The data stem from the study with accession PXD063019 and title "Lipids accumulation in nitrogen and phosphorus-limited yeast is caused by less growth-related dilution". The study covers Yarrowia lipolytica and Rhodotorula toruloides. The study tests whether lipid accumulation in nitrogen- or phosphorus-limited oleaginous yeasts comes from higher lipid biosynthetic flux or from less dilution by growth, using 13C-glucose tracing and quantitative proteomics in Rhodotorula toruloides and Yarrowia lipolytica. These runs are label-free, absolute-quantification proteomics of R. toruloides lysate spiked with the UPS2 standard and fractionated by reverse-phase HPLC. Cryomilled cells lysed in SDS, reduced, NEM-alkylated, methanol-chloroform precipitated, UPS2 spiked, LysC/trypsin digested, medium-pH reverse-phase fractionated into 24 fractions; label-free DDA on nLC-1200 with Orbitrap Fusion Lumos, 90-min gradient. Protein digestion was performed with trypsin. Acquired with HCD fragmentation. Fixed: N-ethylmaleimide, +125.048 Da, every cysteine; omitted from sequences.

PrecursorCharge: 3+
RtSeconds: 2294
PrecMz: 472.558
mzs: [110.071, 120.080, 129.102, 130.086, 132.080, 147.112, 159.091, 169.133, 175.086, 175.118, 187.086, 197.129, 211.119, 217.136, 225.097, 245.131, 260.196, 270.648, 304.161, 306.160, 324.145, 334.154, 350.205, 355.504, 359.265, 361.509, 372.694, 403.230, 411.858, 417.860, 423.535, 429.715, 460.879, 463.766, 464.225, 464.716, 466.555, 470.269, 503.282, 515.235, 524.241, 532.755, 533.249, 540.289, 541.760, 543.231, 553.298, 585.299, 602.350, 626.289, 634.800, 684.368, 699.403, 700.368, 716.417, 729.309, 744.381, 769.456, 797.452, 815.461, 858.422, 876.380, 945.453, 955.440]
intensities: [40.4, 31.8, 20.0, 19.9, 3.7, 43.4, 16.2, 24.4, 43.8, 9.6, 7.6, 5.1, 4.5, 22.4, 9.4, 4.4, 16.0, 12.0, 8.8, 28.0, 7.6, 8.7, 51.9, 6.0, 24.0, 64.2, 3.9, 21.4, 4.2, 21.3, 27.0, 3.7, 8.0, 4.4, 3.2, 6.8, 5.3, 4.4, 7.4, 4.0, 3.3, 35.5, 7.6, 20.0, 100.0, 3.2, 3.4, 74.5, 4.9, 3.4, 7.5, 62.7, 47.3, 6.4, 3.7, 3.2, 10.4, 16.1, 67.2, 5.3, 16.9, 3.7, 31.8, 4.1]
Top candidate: FWHSNGFHVER
Probability correct: 99%
Formula: C66H86N20O16
Calculated mass: 1414.6531 Da
Share of listed intensity explained: 44%
Residues whose order the peaks leave open: none
Ion assignments: 110.071 = imm H; 120.080 = imm F; 159.091 = imm W; 175.118 = y1; 270.648 = y4^2; 304.161 = y2; 306.160 = a2; 334.154 = b2; 361.509 = y9^3; 372.694 = y6^2; 403.230 = y3; 423.535 = y10^3; 429.715 = y7^2; 464.225 = y8-H2O^2; 464.716 = y8-NH3^2; 466.555 = p-H2O^3; 532.755 = y9-H2O^2; 533.249 = y9-NH3^2; 540.289 = y4; 541.760 = y9^2; 626.289 = y10-NH3^2; 634.800 = y10^2; 729.309 = b6; 744.381 = y6; 858.422 = y7; 876.380 = b7; 945.453 = y8